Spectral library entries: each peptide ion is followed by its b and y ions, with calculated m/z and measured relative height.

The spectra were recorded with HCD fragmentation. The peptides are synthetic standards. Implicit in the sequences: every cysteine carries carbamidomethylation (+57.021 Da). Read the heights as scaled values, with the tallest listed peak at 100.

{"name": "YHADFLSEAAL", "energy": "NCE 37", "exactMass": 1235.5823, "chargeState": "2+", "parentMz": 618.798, "mz_array": [132.102,203.139,274.176,301.130,372.167,374.177,417.693,482.214,487.194,634.262,747.346,834.378,963.421,1034.458,1105.495], "intensity_array": [88,73,3,81,39,5,5,2,46,98,100,46,67,31,5], "label": ["y1","y2","y3","b2","b3","b6(2+)","b7(2+)","b8(2+)","b4","b5","b6","b7","b8","b9","b10"]}

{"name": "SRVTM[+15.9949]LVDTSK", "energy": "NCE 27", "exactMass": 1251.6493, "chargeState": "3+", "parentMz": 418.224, "mz_array": [147.113,234.145,244.140,275.148,296.150,335.193,343.209,352.692,444.257,450.219,549.288,553.779,591.292,662.372,704.376], "intensity_array": [59,52,3,4,32,31,3,6,31,100,75,11,78,33,55], "label": ["y1","y2","b2","y5(2+)","b5(2+)","y3","b3","b6(2+)","b4","y4","y5","b10(2+)","b5","y6","b6"]}

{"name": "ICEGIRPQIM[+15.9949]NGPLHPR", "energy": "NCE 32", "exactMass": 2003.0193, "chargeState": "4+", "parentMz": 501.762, "mz_array": [175.119,205.119,272.172,274.122,310.187,338.698,395.720,409.231,469.237,477.745,477.926,534.628,577.642,619.367,630.986,638.335,676.389,716.385,790.432,801.438], "intensity_array": [43,8,100,29,21,9,9,31,7,7,10,22,22,55,31,8,38,36,49,64], "label": ["y1","y3(2+)","y2","b2","y5(2+)","y6(2+)","y7(2+)","y3","y8(2+)","b8(2+)","y12(3+)","y14(3+)","y15(3+)","y5","y16(3+)","y11(2+)","y6","y12(2+)","y7","y14(2+)"]}

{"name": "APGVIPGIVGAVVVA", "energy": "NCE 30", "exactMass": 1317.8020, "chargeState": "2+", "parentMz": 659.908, "mz_array": [169.097,189.123,226.119,288.192,325.187,387.260,438.271,535.324,592.345,705.429,804.498,861.519,881.545,932.556,1031.625,1130.693], "intensity_array": [1,67,2,7,11,1,26,1,3,17,15,33,3,93,100,37], "label": ["b2","y2","b3","y3","b4","y4","b5","b6","b7","b8","b9","b10","y10","b11","b12","b13"]}

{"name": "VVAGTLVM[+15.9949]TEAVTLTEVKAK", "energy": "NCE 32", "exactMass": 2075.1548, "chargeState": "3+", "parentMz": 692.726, "mz_array": [147.113,199.144,218.150,270.181,327.203,338.205,346.245,394.747,428.250,445.313,494.806,541.334,574.356,640.403,675.404,718.887,768.421,787.438,788.488,824.963,875.487,889.535,903.998,939.516,988.604,989.050,1059.641,1088.566,1188.683,1289.731,1436.766,1535.835], "intensity_array": [13,100,10,10,4,2,19,2,3,11,3,6,10,2,38,17,21,4,21,8,5,63,13,34,31,2,35,5,23,36,28,9], "label": ["y1","b2","y2","b3","b4","y6(2+)","y3","y7(2+)","b5","y4","y9(2+)","b6","y5","b7","y6","y13(2+)","y14(2+)","b8","y7","y15(2+)","y16(2+)","y8","y17(2+)","y18(2+)","y9","y19(2+)","y10","b11","y11","y12","y13","y14"]}

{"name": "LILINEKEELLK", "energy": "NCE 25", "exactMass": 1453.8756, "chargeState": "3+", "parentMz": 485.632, "mz_array": [147.113,227.175,260.197,340.259,373.281,380.234,444.755,453.344,501.777,502.324,541.808,558.319,598.350,614.861,631.366,671.403,759.461,824.524,888.504,1002.547,1082.609,1115.631,1195.693], "intensity_array": [2,12,1,1,1,1,1,1,6,1,1,11,1,100,1,18,1,1,1,4,1,1,1], "label": ["y1","b2","y2","b3","y3","y6(2+)","y7(2+)","b4","y8(2+)","y4","b9(2+)","y9(2+)","b10(2+)","y10(2+)","y5","y11(2+)","y6","b7","y7","y8","b9","y9","b10"]}

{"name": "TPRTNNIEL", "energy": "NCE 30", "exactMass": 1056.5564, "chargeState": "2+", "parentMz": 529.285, "mz_array": [132.102,261.145,342.675,355.209,399.217,463.738,570.299,684.342,797.426,926.469], "intensity_array": [17,7,41,2,14,7,8,100,69,27], "label": ["y1","y2","b6(2+)","b3","b7(2+)","b8(2+)","b5","b6","b7","b8"]}

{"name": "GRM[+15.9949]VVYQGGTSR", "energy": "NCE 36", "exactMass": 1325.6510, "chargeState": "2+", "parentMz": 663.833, "mz_array": [175.119,214.130,477.242,605.300,768.363,867.432,966.500], "intensity_array": [68,40,33,36,100,82,56], "label": ["y1","b2","y5","y6","y7","y8","y9"]}

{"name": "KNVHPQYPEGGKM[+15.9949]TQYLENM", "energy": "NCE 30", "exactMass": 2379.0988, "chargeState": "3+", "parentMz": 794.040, "mz_array": [150.058,264.101,342.214,352.696,434.227,479.272,547.275,604.296,668.344,704.384,792.385,856.415,867.447,937.946,1059.010,1093.542], "intensity_array": [29,53,7,22,29,100,6,7,5,23,7,11,55,22,15,11], "label": ["y1","y2","b3","b6(2+)","b7(2+)","b4","b9(2+)","b11(2+)","b12(2+)","b6","b14(2+)","b15(2+)","b7","b16(2+)","b18(2+)","b9"]}

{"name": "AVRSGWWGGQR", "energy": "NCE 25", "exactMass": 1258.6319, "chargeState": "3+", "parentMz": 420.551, "mz_array": [152.092,171.113,175.119,180.603,209.114,302.154,303.178,327.214,329.177,360.199,414.246,417.220,422.217,450.727,471.267,545.271,594.805,603.300,657.347,789.379,843.426,900.448], "intensity_array": [1,2,4,1,3,6,3,3,5,13,1,100,3,1,7,7,2,19,42,1,2,1], "label": ["y2(2+)","b2","y1","y3(2+)","y4(2+)","y5(2+)","y2","b3","b6(2+)","y3","b4","y4","b7(2+)","b8(2+)","b5","y9(2+)","y10(2+)","y5","b6","y6","b7","b8"]}

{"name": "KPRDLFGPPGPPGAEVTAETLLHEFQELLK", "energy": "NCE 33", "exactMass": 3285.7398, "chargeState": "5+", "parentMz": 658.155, "mz_array": [147.113,226.155,260.197,373.281,379.221,382.256,388.217,389.229,407.732,439.575,456.259,463.254,497.283,502.324,504.785,506.268,522.280,524.287,533.296,557.970,572.974,578.822,581.822,590.993,610.367,630.348,635.364,658.859,685.888,694.378,741.395,750.409,757.436,758.899,760.402,777.451,785.927,808.433,814.457,836.451,837.439,858.957,885.985,894.476,906.493,911.510,950.507,1014.536,1043.552,1063.062,1065.584,1156.636,1370.768], "intensity_array": [10,1,9,4,1,1,2,2,4,3,18,2,2,2,4,4,8,2,81,3,5,5,13,1,2,9,5,64,16,55,14,33,5,100,13,9,33,18,10,63,32,3,18,3,8,3,6,4,17,12,4,8,2], "label": ["y1","b2","y2","y3","b6(2+)","b3","b11(3+)","y6(2+)","b7(2+)","b13(3+)","b8(2+)","b14(3+)","b4","y4","b9(2+)","b15(3+)","y8(2+)","y13(3+)","b10(2+)","y14(3+)","b17(3+)","y9(2+)","b11(2+)","y15(3+)","b5","b12(2+)","y10(2+)","b13(2+)","y11(2+)","b14(2+)","y20(3+)","y12(2+)","b6","b15(2+)","y21(3+)","y6","y13(2+)","b16(2+)","b7","y14(2+)","b24(3+)","b17(2+)","y15(2+)","b18(2+)","y7","b8","y16(2+)","y18(2+)","y8","y19(2+)","b10","y9","y11"]}

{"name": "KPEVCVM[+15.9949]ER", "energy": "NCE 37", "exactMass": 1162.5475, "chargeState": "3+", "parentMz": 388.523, "mz_array": [175.119,226.155,304.162,355.198,451.197,454.266,550.265,614.297,710.296,713.365], "intensity_array": [100,48,59,52,67,78,18,28,5,4], "label": ["y1","b2","y2","b3","y3","b4","y4","b5","y5","b6"]}

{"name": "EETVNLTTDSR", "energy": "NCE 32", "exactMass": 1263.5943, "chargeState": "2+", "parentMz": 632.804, "mz_array": [175.119,259.092,262.151,360.140,377.178,478.226,579.273,686.336,692.357,806.400,888.431,905.469,1006.516], "intensity_array": [4,17,44,12,7,17,57,2,35,100,3,23,30], "label": ["y1","b2","y2","b3","y3","y4","y5","b6","y6","y7","b8","y8","y9"]}

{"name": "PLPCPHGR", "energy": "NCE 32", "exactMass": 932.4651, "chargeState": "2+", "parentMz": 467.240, "mz_array": [175.119,211.144,232.140,233.630,362.171,418.713,466.252,626.283,723.336,836.420], "intensity_array": [10,14,2,1,43,3,51,7,100,2], "label": ["y1","b2","y2","y4(2+)","y6(2+)","y7(2+)","y4","y5","y6","y7"]}